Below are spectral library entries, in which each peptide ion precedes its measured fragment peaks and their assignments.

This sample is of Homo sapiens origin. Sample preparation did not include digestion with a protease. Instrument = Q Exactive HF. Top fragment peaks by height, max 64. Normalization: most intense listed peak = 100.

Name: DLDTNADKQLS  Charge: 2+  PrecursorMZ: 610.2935
> 86.10	84 imm(L/I)
> 88.04	5 a(1)
> 91.06	5
> 101.07	16 imm(Q)
> 106.05	15 y(1)
> 110.07	5
> 116.07	3
> 120.07	3
> 120.08	5
> 129.10	18
> 141.10	3
> 149.04	3
> 167.06	12
> 183.11	4
> 186.09	3 int(NA)
> 189.09	3 int(DT-CO)
> 201.12	98 a(2)
> 217.08	8 int(DT)
> 219.13	9 y(2)
> 221.08	8
> 225.04	11
> 227.04	4
> 229.12	34 b(2)
> 230.11	8
> 239.09	34
> 241.09	6
> 244.13	5 int(DK)
> 285.01	10
> 299.06	18
> 301.06	4
> 313.11	4
> 343.20	4
> 344.14	14 b(3)
> 355.07	100
> 355.11	5
> 372.19	3 int(DKQ)
> 373.08	5
> 402.16	6 int(DTNA)
> 415.04	5
> 419.00	4
> 443.22	3 int(ADKQ)
> 517.19	4
> 523.99	3
> 541.24	3
> 547.28	4
> 556.31	4
> 557.27	3
> 590.31	3 y(5)
> 630.27	6 b(6)
> 658.31	4
> 661.35	5 y(6)
> 662.31	3
> 755.33	3
> 758.37	3 y(7)-NH3
> 773.34	8
> 774.33	4
> 775.40	5 y(7)
> 873.39	5 b(8)
> 876.43	3 y(8)
> 886.42	3
> 975.45	3
> 983.44	8 b(9)-H2O
> 991.47	5 y(9)
> 1001.45	21 b(9)
ID confidence: secure, 99%